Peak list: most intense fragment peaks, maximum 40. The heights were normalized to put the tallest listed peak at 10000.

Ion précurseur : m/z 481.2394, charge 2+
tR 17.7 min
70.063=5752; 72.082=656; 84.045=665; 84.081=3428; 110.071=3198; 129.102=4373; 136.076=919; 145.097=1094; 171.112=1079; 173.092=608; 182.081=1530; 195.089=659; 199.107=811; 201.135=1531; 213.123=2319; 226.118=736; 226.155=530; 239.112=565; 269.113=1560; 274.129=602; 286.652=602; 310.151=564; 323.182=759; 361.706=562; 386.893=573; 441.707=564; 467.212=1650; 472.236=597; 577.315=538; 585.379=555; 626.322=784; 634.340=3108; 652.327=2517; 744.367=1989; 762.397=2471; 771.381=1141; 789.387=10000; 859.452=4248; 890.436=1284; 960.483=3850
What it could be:
#1 ATHGKPTSY (99%)
Modifications: none | Formula: C42H64N12O14 | Error: -2.3 ppm | Source protein: Homeodomain-interacting protein kinase 3 (HIPK3, Q9H422) | Protein's organism: Homo sapiens | Precursor neutral mass: 960.464 Da | Residues the ladder does not order: G4-K5, P6-T7
Peak identities: 182.081 = y1 +Y, 269.113 = y2 +S, 467.212 = y4 +PT, 652.327 = y6 +GK, 789.387 = y7 +H, 890.436 = y8 +T, 173.092 = b2 +AT, 310.151 = b3 +H, 771.381 = y7-H2O, 145.097 = a2, 472.236 = parent-H2O(2+), 195.089 = internal HG, 226.155 = internal KP, 239.112 = internal TH, 323.182 = internal HGK, 70.063 = imm P, 84.081 = imm K-NH3, 110.071 = imm H, 136.076 = imm Y
Likely interfering peptide: TPQGHRAPP, charge 2, m/z 480.75; its peaks: 199.107 = b2, 213.123 = y2, 577.315 = y5, 634.340 = y6, 762.397 = y7, 859.452 = y8

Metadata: In terms of species, the sample is from Homo sapiens. Experimental condition: extract: MHC class I immunoprecipitated peptides. The peptides were measured without protease digestion. The spectra were recorded on orbitrap.